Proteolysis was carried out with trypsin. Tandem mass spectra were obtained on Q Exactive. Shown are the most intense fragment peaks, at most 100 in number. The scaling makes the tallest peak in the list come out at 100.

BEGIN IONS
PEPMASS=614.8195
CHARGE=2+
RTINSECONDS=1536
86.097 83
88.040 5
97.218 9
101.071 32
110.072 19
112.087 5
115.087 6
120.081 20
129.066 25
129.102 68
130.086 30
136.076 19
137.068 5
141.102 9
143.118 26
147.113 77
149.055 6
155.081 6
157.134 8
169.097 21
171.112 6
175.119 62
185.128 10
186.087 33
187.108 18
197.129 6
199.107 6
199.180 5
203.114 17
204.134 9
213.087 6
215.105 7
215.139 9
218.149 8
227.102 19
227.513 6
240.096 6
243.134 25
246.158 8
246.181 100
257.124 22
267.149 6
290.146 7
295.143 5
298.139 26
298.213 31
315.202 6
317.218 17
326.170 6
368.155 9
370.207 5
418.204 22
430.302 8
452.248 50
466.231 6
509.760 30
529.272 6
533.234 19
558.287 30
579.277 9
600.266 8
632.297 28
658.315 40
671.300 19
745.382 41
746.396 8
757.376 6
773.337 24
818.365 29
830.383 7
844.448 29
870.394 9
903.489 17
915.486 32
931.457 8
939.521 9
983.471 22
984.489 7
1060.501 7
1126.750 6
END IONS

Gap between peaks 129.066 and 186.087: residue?
Delta = 57.021; match: glycine (G) (residue mass 57.021).

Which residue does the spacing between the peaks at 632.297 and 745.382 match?
Between the peaks lies a gap of 113.085, matching leucine or isoleucine (L/I), for which the residue mass is 113.084.

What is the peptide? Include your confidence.
GAGQAVLVDQDR [high, 99%]

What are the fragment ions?
86.097 imm(L/I), 88.040 imm(D), 101.071 a2, 112.087 imm(R-NH3), 129.066 b2, 175.119 y1, 186.087 b3, 257.124 internal AGQ, 290.146 y2, 368.155 b5-NH3, 418.204 y3, 533.234 y4, 632.297 y5, 745.382 y6, 844.448 y7, 915.486 y8
Probable second peptide in the scan: APEIFAHC[Carbamidomethyl]QR/2 at m/z 614.80, with 169.097 b2, 298.139 b3, 600.266 y4, 671.300 y5, 931.457 y7, 1060.501 y8